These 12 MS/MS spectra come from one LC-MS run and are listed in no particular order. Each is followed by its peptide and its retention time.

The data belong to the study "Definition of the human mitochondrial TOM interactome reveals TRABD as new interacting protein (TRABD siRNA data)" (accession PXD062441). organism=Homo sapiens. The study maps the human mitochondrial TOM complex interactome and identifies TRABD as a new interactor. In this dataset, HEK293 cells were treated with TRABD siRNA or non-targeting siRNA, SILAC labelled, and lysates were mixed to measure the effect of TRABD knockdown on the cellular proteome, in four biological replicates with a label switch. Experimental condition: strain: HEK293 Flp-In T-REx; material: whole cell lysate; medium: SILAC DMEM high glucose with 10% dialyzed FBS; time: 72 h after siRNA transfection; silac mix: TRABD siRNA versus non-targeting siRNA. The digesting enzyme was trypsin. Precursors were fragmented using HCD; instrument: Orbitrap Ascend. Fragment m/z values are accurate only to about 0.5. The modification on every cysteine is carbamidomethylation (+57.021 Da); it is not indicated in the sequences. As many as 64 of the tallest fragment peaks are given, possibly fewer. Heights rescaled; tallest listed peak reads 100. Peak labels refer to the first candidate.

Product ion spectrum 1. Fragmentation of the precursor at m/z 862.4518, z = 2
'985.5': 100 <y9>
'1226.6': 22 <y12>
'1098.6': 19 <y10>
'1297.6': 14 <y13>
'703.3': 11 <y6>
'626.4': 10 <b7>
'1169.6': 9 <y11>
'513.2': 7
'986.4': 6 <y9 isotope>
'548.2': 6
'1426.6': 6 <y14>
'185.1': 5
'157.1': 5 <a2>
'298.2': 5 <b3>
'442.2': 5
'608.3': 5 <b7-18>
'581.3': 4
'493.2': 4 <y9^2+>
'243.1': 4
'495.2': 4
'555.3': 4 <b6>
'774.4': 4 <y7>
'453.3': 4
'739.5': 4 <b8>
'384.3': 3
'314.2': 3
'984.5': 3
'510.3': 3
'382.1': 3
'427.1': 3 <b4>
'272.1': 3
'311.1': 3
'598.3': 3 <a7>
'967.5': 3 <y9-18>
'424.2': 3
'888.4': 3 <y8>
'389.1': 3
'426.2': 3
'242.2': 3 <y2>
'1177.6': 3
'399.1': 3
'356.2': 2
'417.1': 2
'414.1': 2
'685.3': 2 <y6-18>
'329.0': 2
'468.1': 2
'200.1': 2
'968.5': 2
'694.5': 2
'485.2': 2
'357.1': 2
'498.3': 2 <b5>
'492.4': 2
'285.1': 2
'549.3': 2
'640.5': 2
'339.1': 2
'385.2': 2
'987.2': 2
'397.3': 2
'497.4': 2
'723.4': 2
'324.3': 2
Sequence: ALLEAGALPNAPNSYGR[Label:13C(6)15N(4)]
Confidence: 0.99
Runners-up: nothing close
Eluted at 52.5 min

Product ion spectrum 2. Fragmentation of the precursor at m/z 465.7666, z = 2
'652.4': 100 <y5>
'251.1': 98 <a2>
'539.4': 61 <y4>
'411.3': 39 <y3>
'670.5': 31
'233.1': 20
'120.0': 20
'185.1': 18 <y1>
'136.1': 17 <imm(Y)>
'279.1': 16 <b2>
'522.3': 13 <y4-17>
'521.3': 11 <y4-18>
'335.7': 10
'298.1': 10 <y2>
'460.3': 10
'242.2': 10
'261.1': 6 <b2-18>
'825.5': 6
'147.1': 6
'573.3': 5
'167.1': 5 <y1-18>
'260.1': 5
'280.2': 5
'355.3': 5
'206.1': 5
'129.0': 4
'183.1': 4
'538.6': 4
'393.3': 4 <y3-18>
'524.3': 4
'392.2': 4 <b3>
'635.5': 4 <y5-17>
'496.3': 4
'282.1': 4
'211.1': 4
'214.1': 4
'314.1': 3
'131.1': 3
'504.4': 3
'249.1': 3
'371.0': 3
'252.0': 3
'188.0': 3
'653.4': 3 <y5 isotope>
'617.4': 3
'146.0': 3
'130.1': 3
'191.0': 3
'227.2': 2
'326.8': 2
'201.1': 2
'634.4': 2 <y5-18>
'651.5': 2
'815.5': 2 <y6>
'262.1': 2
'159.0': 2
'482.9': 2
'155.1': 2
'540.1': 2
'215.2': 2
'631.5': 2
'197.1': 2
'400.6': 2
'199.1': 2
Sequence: DYLQLLR[Label:13C(6)15N(4)]
Confidence: 0.99
Runners-up: nothing close
Eluted at 55.5 min

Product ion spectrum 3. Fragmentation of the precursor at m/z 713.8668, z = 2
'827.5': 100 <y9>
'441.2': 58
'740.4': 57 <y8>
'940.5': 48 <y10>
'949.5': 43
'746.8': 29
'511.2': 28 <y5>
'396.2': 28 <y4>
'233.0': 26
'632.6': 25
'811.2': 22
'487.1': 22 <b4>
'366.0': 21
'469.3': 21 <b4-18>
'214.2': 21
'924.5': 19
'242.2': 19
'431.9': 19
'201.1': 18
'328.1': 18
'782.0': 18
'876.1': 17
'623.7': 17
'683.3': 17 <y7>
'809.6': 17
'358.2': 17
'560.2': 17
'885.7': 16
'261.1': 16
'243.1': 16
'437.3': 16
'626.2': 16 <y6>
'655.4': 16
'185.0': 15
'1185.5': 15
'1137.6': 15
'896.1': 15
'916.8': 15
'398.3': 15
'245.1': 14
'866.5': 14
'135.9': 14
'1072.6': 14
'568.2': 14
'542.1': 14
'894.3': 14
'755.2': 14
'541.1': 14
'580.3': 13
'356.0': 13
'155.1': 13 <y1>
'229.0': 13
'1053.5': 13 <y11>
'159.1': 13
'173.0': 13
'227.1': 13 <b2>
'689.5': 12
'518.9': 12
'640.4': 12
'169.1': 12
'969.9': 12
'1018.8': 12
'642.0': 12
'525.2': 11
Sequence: EPFLLSGGDDGALK[Label:13C(6)15N(2)]
Confidence: 0.99
Runners-up: nothing close
Eluted at 54.7 min

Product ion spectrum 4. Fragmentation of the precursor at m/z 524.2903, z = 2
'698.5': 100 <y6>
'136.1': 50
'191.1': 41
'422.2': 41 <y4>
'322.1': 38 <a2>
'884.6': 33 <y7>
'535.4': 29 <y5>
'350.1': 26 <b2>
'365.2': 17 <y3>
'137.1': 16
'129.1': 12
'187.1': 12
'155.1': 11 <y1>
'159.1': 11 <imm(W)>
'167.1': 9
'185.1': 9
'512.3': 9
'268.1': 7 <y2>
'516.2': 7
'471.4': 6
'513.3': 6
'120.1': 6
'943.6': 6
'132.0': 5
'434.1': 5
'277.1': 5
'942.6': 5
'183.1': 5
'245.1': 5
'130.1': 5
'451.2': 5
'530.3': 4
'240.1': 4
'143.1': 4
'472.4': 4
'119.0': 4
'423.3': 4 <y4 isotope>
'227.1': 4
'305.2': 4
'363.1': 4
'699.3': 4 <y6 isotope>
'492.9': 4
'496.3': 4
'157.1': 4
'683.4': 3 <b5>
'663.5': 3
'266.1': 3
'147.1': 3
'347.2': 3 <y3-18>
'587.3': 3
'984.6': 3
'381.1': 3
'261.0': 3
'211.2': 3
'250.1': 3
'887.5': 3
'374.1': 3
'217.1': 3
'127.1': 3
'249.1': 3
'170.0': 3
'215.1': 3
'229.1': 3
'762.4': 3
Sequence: YWYLGPLK[Label:13C(6)15N(2)]
Confidence: 0.99
Runners-up: nothing close
Eluted at 59.4 min

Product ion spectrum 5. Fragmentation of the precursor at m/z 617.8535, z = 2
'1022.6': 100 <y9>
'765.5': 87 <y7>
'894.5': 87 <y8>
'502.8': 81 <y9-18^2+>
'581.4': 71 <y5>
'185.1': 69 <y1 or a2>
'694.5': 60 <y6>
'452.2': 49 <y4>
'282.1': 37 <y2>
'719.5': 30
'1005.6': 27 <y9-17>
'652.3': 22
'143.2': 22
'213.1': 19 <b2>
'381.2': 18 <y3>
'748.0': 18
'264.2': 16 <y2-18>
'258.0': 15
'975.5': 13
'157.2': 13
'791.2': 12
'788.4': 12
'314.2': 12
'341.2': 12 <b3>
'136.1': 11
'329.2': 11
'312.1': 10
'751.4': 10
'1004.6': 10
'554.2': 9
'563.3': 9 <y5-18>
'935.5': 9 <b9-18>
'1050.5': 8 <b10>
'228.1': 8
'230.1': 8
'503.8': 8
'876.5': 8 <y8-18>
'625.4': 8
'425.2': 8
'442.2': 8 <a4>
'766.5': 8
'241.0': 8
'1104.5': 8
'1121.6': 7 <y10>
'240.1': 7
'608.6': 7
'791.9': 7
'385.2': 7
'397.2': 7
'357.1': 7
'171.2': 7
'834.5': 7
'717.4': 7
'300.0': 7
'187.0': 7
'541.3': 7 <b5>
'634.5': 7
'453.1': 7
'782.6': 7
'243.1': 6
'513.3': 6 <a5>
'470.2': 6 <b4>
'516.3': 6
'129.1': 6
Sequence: LVQEALEAVPR[Label:13C(6)15N(4)]
Confidence: 0.99
Runners-up: nothing close
Eluted at 47.6 min

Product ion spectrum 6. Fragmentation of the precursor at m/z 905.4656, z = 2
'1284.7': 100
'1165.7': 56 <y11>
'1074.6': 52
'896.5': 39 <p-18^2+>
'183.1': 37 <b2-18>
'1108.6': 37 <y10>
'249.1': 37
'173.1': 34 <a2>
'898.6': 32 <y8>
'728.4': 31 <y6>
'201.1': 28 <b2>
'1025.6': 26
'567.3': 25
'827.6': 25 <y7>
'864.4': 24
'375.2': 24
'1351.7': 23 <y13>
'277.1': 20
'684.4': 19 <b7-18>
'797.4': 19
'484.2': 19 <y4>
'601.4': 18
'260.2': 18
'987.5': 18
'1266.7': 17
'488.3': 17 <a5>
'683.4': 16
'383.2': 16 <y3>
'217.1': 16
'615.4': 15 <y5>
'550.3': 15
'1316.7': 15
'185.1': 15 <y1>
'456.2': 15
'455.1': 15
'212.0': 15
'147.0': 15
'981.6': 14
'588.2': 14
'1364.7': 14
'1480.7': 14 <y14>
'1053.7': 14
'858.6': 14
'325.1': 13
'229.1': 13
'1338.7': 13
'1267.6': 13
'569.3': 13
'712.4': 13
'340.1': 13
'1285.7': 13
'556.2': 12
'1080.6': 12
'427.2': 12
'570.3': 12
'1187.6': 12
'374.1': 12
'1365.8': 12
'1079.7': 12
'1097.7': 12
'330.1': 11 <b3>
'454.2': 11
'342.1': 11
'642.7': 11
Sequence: SLEEGEGPIAVIMTPTR[Label:13C(6)15N(4)]
Confidence: 0.99
Runners-up: nothing close
Eluted at 63.3 min

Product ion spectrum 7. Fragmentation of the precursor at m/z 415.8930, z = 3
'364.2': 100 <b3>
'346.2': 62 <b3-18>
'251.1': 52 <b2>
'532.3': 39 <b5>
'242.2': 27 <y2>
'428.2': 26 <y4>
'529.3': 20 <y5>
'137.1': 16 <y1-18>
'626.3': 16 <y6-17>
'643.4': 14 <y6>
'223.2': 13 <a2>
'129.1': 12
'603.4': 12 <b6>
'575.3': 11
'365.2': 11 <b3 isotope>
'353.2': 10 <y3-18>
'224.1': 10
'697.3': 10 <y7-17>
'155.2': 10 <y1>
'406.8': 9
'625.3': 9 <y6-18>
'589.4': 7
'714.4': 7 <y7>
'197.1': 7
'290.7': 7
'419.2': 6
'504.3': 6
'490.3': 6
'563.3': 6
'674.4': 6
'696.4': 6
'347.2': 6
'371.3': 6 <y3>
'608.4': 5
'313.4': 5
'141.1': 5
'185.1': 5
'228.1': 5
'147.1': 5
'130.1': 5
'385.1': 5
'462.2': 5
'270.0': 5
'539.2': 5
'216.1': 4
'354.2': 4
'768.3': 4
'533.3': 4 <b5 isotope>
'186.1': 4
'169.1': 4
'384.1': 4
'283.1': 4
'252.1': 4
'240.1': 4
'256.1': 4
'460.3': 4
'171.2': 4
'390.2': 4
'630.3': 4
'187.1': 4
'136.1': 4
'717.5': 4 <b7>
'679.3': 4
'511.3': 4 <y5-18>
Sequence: HLIPAANTGESK[Label:13C(6)15N(2)]
Confidence: 0.99
Runners-up: nothing close
Eluted at 22.9 min

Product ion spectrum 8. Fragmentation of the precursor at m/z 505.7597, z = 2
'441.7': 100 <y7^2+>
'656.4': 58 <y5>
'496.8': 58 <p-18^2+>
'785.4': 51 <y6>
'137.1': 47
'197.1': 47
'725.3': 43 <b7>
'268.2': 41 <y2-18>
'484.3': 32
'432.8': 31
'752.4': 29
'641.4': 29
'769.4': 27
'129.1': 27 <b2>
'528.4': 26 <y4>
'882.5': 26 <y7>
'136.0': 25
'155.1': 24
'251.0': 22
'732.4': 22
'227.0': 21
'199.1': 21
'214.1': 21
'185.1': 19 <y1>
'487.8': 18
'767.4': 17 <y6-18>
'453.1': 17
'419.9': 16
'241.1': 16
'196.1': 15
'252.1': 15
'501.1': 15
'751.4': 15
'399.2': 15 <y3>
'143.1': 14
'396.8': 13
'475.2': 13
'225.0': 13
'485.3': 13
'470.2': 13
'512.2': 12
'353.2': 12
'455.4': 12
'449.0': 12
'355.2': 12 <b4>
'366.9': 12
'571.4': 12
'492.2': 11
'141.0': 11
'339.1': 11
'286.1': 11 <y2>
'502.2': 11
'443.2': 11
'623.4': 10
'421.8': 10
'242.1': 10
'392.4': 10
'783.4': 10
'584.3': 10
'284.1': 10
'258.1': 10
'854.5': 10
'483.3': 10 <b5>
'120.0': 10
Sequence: AGPEQELTR[Label:13C(6)15N(4)]
Confidence: 0.99
Runners-up: nothing close
Eluted at 22.0 min

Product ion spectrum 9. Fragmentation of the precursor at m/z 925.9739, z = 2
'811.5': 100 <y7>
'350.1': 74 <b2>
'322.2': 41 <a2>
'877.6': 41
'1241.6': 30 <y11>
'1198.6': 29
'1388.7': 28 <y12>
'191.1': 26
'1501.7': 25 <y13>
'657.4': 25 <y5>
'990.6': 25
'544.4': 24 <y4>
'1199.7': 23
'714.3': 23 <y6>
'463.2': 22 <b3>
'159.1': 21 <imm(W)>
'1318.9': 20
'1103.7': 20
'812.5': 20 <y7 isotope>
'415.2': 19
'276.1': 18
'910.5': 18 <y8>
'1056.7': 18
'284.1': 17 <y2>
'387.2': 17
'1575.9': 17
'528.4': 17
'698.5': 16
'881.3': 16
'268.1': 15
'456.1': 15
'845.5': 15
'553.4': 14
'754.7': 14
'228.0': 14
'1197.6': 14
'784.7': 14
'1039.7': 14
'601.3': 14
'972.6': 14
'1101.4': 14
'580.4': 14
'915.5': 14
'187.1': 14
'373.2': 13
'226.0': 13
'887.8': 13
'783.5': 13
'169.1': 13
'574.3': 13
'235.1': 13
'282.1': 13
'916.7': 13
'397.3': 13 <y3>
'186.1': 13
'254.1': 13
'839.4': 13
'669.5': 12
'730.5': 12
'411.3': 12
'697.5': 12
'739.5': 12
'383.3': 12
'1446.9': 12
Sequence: YWLFSDEVPGLFIEK[Label:13C(6)15N(2)]
Confidence: 0.99
Runners-up: nothing close
Eluted at 71.8 min

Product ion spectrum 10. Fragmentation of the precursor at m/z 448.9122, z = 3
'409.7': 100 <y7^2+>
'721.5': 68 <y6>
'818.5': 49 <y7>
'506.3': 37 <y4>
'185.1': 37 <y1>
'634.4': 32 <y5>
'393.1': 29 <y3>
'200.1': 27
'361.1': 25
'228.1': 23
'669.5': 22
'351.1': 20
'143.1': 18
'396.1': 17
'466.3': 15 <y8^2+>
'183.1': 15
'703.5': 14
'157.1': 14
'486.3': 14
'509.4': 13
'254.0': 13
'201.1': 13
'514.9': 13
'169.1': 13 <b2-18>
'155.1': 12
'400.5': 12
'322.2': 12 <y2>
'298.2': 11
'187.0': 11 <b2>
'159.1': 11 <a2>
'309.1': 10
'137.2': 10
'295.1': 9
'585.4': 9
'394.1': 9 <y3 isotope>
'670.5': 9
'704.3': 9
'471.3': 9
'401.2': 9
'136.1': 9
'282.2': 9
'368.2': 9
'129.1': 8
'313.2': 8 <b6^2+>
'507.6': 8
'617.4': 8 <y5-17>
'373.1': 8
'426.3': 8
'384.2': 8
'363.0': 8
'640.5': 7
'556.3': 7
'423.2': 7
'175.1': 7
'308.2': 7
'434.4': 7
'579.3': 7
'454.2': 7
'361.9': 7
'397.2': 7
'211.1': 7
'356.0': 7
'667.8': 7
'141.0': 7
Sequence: EGLNLPSQLAHR[Label:13C(6)15N(4)]
Confidence: 0.99
Runners-up: nothing close
Eluted at 46.7 min

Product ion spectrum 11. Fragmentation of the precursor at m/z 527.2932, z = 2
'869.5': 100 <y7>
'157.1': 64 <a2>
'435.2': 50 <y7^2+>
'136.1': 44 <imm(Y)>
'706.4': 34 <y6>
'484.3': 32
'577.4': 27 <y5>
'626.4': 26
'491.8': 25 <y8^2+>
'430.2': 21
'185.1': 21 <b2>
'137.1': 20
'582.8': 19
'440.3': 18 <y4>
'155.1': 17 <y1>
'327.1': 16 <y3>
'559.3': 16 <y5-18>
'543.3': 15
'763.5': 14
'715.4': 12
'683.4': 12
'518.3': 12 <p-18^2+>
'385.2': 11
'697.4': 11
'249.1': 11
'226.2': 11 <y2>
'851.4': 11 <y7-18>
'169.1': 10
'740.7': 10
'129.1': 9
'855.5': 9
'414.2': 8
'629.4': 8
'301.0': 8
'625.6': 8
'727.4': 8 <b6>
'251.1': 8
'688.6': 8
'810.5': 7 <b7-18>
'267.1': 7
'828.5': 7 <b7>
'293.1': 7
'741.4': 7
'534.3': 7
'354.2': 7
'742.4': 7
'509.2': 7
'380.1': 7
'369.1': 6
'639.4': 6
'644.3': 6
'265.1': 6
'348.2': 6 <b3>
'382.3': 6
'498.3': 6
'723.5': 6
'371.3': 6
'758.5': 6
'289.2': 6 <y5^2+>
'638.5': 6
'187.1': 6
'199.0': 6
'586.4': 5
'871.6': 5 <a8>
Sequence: ALYEHLTAK[Label:13C(6)15N(2)]
Confidence: 0.99
Runners-up: nothing close
Eluted at 28.1 min

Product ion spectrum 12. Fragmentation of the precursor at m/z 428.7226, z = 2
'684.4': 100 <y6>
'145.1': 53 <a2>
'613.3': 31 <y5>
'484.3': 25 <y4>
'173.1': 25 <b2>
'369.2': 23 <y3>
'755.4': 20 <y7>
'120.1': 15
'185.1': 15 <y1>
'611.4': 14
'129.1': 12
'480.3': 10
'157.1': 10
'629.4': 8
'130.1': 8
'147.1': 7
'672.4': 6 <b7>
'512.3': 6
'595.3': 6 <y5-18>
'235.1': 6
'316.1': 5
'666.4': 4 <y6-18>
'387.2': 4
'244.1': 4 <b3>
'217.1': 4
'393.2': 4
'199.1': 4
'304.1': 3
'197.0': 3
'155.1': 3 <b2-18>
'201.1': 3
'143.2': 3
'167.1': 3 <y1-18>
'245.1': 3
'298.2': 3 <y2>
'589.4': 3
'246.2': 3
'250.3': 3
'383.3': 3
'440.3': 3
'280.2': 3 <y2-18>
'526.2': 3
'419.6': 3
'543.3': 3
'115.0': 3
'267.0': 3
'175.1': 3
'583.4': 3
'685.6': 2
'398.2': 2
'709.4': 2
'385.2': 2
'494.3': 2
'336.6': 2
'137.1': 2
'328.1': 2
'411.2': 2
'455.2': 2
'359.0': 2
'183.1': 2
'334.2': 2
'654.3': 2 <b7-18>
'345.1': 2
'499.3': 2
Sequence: TAAEDAIR[Label:13C(6)15N(4)]
Confidence: 0.99
Runners-up: nothing close
Eluted at 17.0 min